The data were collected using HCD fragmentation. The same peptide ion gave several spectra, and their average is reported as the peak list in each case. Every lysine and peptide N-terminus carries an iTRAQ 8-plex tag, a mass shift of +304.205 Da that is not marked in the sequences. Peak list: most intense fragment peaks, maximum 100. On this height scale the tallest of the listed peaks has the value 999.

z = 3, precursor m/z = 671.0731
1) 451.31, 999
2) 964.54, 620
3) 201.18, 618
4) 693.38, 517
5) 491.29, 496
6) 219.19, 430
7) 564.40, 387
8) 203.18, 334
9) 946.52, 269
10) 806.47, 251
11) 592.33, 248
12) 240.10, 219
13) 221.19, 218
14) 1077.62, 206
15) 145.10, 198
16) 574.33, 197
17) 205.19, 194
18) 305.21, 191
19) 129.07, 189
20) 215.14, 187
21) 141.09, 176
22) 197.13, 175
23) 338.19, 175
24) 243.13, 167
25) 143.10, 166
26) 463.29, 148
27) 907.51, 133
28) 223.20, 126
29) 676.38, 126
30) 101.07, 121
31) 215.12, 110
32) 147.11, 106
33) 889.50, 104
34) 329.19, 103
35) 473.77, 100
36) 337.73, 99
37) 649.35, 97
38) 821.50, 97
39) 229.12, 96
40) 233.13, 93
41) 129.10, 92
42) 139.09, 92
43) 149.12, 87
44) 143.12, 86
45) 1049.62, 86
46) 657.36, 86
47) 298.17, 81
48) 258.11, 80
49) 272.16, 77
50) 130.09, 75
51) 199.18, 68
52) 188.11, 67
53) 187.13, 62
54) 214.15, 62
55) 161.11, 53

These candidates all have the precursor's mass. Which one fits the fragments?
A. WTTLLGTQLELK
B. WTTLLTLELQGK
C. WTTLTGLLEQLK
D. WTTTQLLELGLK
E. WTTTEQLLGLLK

C = WTTLTGLLEQLK.

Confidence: 99%
Fragment assignments:
101.07,imm(Q)
197.13,TL-H2O internal
215.14,TL internal
240.10,EQ-H2O internal
243.13,LE internal
258.11,EQ internal
272.16,LTG internal
305.21,intact tag
451.31,y1
463.29,a1
491.29,b1
564.40,y2
574.33,b2-H2O
592.33,b2
693.38,b3
806.47,b4
821.50,y4
889.50,b5-H2O
907.51,b5
946.52,b6-H2O
964.54,b6
1049.62,a7
1077.62,b7